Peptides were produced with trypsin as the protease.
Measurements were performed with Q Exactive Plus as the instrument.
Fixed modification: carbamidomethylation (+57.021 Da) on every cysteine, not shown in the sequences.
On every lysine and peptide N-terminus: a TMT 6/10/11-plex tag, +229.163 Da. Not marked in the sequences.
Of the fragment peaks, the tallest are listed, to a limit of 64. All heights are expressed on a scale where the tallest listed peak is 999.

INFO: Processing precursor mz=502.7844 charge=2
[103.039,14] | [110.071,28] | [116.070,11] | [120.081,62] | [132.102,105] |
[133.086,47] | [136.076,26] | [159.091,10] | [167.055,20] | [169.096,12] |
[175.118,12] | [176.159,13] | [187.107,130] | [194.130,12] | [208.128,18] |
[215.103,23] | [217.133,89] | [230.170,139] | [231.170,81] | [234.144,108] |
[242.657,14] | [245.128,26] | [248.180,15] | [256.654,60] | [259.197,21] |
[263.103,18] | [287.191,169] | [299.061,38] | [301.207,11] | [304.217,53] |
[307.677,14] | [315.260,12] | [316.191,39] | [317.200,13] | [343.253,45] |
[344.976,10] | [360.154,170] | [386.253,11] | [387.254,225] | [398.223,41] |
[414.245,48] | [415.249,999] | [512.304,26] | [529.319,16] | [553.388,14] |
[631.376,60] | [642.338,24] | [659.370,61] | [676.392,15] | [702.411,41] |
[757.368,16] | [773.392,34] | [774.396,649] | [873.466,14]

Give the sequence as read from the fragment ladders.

The precursor at m/z 502.7844 with charge 2+ has a neutral mass of 1003.554 Da.

b ladder (N-terminus first), start = proton (1.007):
b1 287.191: +286.184 = G with the terminal +229.16
b2 415.249: +128.058 = Q
b3 512.304: +97.055 = P
b4 659.370: +147.066 = F
b5 774.396: +115.026 = D
b6 873.466: +99.070 = V
How far from the last b ion to MH+ minus water? 113.08 = L/I

The spectrum matches GQPFDVL, whose calculated mass is 1003.554 Da. The mass differences alone cannot distinguish L from I.

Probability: 0.98
Annotation:
120.081: imm. F
132.102: y1
187.107: internal-DV-CO
215.103: internal-DV
217.133: internal-PF-CO
230.170: cleaved tag
231.170: y2
245.128: internal-PF
259.197: a1
263.103: internal-FD
287.191: b1
360.154: internal-PFD
387.254: a2
398.223: b2-NH3
415.249: b2
512.304: b3
631.376: a4
642.338: b4-NH3
659.370: b4
757.368: b5-NH3
774.396: b5
873.466: b6